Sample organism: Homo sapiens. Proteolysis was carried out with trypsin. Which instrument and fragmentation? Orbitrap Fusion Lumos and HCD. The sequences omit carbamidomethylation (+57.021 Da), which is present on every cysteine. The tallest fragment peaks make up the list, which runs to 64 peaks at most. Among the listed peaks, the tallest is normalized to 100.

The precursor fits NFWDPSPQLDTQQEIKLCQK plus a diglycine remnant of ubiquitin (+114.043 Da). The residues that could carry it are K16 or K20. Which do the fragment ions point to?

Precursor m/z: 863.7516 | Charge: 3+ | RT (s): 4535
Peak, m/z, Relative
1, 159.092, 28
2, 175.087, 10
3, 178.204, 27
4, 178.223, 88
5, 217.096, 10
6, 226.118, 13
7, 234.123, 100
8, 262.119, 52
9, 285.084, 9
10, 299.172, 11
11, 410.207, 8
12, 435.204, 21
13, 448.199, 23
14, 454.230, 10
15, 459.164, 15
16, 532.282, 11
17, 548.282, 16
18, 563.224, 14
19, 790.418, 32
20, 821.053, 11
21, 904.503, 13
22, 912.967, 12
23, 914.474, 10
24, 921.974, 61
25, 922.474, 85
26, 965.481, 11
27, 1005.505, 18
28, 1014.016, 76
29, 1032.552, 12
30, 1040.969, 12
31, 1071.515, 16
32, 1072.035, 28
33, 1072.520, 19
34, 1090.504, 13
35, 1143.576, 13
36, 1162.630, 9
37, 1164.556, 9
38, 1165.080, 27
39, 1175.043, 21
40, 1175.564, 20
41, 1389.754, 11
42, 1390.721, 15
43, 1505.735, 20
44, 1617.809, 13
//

Position of the modification: K16. Written out: NFWDPSPQLDTQQEIK[+114.0429]LCQK. The evidence from y(3) at 435.204 and y(4) at 548.282 fits K16 and not K20.

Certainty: near certain, 99%
Fragment annotation:
- Imm-W, 159.092
- internal PQ, 226.118
- a(2), 234.123
- b(2), 262.119
- y(3), 435.204
- b(3), 448.199
- internal PQLD, 454.230
- y(4), 548.282
- b(4), 563.224
- y(5), 790.418
- y(14)-H2O 2+, 912.967
- y(14) 2+, 921.974
- y(14) 2+ iso1, 922.474
- y(15) 2+, 965.481
- y(16)-NH3 2+, 1005.505
- y(16) 2+, 1014.016
- y(7), 1032.552
- y(17) 2+, 1071.515
- y(8)-NH3, 1143.576
- y(18) 2+, 1164.556
- y(12), 1617.809